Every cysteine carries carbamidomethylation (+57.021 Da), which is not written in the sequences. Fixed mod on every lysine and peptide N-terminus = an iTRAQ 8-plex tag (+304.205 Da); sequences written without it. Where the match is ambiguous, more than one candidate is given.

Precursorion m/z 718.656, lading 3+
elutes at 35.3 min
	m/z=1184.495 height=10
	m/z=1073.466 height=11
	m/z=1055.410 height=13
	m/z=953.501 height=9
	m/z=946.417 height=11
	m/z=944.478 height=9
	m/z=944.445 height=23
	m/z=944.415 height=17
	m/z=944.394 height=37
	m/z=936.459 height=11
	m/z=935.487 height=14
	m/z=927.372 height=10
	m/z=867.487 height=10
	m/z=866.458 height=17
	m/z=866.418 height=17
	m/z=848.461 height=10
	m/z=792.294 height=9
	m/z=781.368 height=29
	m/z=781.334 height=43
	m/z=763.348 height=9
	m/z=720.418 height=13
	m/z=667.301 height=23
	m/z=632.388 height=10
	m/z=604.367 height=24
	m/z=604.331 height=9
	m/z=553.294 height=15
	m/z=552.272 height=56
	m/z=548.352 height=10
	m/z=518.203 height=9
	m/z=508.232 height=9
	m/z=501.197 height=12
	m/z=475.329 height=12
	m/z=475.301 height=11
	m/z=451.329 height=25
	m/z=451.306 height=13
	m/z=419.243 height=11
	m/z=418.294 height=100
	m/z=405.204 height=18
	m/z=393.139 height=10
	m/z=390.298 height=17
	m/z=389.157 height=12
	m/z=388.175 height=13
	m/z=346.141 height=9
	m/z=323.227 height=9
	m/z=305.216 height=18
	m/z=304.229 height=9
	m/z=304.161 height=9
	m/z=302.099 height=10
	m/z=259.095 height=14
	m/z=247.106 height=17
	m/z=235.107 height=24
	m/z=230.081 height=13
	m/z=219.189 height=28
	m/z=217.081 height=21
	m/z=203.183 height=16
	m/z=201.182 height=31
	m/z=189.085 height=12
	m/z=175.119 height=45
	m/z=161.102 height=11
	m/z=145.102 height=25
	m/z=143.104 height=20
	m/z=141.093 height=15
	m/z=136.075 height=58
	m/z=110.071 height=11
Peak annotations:
- y1 +R, 175.119
- y2 +E, 304.161
- y3 +T, 405.204
- y4 +F, 552.272
- y5 +D, 667.301
- y6 +N, 781.334
- y7 +Y, 944.415
- b1 +L, 418.294
- b3 +GE, 604.367
- b5 +DF, 866.458
- b6 +S, 953.501
- y3-NH3, 388.175
- y6-H2O, 763.348
- y7-NH3, 927.372
- y9-NH3, 1184.495
- b5-H2O, 848.461
- b6-H2O, 935.487
- a1, 390.298
- SE-CO internal, 189.085
- SE internal, 217.081
- FS internal, 235.107
- GED internal, 302.099
- YND internal, 393.139
- imm(Y), 136.075
First choice: LGEDFSEQYNDFTER (confidence 99%)
PTMs: only the fixed ones
Formula: C87[13C]7H136N23[15N]O34
Calculated monoisotopic mass: 2152.9856 Da
Intensity explained: 49%
Bond coverage: 11 of 14
Taxon: Arachis hypogaea
Neutral mass: 2152.946 Da
Order taken from the database: G2-E3, D4-F5, E7-Q8

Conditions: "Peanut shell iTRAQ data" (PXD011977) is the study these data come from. organism=Arachis hypogaea. Conditions of this sample: run type: fraction series; material: shell; extract: high-pH reversed-phase peptide fraction; itraq channels: mixed treatment conditions. Protease used: trypsin. The mass spectrometer used for acquisition was TripleTOF 5600.